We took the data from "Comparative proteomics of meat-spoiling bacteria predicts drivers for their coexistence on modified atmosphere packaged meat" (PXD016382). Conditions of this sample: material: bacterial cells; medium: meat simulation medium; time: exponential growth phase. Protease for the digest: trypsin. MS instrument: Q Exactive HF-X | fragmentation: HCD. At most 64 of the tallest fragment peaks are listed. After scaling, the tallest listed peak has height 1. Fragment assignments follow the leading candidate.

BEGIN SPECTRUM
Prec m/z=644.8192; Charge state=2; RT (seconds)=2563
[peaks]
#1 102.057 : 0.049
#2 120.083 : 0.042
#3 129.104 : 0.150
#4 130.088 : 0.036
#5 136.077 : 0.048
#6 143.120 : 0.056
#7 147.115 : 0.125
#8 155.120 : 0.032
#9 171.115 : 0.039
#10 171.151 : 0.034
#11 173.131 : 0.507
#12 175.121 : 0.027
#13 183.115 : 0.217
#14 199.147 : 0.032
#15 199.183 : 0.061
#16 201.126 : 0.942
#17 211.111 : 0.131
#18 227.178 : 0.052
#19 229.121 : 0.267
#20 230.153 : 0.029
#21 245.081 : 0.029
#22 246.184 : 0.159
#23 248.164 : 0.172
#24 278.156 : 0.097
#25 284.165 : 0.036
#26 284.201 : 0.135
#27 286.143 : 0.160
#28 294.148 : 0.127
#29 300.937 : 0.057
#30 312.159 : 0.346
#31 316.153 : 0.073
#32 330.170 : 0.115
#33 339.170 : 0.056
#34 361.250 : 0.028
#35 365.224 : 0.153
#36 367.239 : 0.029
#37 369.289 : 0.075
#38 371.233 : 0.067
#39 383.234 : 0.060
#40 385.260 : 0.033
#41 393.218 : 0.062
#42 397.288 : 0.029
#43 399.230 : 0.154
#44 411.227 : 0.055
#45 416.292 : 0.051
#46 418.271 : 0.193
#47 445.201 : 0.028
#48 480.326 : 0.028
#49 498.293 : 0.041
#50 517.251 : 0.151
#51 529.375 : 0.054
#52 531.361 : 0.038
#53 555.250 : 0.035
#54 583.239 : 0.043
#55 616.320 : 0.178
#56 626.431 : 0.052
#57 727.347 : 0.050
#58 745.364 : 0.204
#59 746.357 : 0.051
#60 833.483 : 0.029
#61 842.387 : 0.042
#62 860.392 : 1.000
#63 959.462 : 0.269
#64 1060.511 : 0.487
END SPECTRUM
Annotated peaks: {"y1 +K": 147.12, "y2 +M": 278.16, "y5 +N[Ammonia-loss]AA": 517.25, "y6 +V": 616.32, "y7 +E": 745.36, "y8 +D": 860.39, "y9 +V": 959.46, "y10 +T": 1060.51, "b2 +EV": 229.12, "b3 +T": 330.17, "y1-18": 129.10, "y1-17": 130.09, "y7-18": 727.35, "y8-18": 842.39, "b2-18": 211.11, "b3-18": 312.16, "b4-18": 411.23, "a1": 102.06, "a2": 201.13, "internal-DE": 245.08, "internal-TVD": 316.15, "internal-VN[Ammonia-loss]AA": 339.17, "internal-TVDE": 445.20}
Interpretation: EVTVDEVN[Ammonia-loss]AAMK
ID confidence: leaning
Precursor neutral mass: 1287.624 Da